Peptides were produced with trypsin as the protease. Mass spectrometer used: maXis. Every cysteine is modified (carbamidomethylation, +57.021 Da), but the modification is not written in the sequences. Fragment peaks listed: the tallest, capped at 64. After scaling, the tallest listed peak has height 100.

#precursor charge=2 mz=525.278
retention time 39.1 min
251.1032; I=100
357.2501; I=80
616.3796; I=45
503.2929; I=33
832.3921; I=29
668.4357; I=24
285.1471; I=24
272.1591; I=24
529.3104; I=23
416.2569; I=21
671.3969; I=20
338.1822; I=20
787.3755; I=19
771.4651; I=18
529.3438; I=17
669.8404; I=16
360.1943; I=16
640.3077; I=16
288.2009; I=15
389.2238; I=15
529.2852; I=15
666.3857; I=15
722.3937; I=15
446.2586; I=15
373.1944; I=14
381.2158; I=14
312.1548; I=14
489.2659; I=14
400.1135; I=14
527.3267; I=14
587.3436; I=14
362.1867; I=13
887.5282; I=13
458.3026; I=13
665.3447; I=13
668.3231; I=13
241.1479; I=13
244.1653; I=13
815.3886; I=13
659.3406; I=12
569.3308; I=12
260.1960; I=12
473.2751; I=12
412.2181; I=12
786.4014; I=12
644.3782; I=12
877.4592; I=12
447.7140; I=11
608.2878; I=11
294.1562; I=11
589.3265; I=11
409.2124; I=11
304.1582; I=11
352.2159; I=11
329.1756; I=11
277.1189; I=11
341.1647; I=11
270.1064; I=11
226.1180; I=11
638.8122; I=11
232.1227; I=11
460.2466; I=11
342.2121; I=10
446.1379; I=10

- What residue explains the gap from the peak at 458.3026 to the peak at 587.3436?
  Delta = 129.0410; match: glutamate (E) (residue mass 129.0426).

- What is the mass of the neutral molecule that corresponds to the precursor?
  Applying (m/z − 1.00728) × 2 yields 1048.541 Da.

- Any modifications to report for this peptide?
  Negative.

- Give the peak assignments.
  260.1960 [y2 +LK]; 357.2501 [y3 +P]; 458.3026 [y4 +T]; 587.3436 [y5 +E]; 771.4651 [y7 +AI]; 569.3308 [y5-H2O]; 251.1032 [a2]

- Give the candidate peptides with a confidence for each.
  1. DYAIETPLK: almost certain

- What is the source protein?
  Alpha-amylase 3, chloroplastic (AMY3, Q94A41), residues 157 to 165; it is shared, with other genes numbering 1.

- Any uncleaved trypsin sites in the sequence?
  No site was missed.

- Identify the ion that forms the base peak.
  m/z 251.1032 is labelled a2, which refers to the first 2 residues (DY), charge 1+, minus CO.

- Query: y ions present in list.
  y2, y3, y4, y5 and y7.